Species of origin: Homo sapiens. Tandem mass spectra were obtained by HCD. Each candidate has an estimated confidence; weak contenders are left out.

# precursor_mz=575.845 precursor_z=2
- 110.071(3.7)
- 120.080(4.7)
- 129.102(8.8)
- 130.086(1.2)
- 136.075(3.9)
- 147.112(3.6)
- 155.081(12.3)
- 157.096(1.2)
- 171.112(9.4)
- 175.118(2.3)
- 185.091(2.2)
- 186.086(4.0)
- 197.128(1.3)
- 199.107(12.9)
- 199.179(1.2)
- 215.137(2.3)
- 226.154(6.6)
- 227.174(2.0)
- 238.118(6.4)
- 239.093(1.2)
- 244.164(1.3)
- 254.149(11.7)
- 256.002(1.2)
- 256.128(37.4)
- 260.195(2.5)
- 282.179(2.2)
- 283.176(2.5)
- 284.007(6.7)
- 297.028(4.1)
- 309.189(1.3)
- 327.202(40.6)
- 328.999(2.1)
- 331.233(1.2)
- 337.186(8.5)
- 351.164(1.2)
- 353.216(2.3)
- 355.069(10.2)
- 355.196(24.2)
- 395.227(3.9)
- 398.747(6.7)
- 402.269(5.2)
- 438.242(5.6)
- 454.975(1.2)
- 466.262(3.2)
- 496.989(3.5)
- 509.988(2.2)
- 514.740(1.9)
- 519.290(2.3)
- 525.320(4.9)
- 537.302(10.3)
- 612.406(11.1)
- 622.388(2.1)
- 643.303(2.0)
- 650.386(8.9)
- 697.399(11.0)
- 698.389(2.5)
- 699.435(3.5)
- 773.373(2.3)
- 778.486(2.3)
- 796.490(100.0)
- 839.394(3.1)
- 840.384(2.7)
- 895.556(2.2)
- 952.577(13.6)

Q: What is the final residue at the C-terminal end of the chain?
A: The residue is lysine (K).

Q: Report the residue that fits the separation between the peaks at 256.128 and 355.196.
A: The gap amounts to 99.068; the matching residue is valine (V) at residue mass 99.068.

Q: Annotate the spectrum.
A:
y1	147.112
y2	260.195
y3	331.233
y4	402.269
y6	612.406
y7	699.435
y8	796.490
y8^2+	398.747
y9	895.556
y10	952.577
y11^2+	525.320
b2	199.107
b3	256.128
b4	355.196
y1-18	129.102
y1-17	130.086
y8-18	778.486
b3-18	238.118
b4-18	337.186
a2	171.112
a4	327.202
int PG	155.081
int GV	157.096
int PS	185.091
int VP	197.128
int PGV	254.149
int PIA	282.179
int PIAA	353.216
int PSPI	395.227
int PSPIA	466.262
int PSPIAA	537.302

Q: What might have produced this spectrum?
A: {"TPGVPSPIAALK": "99%"}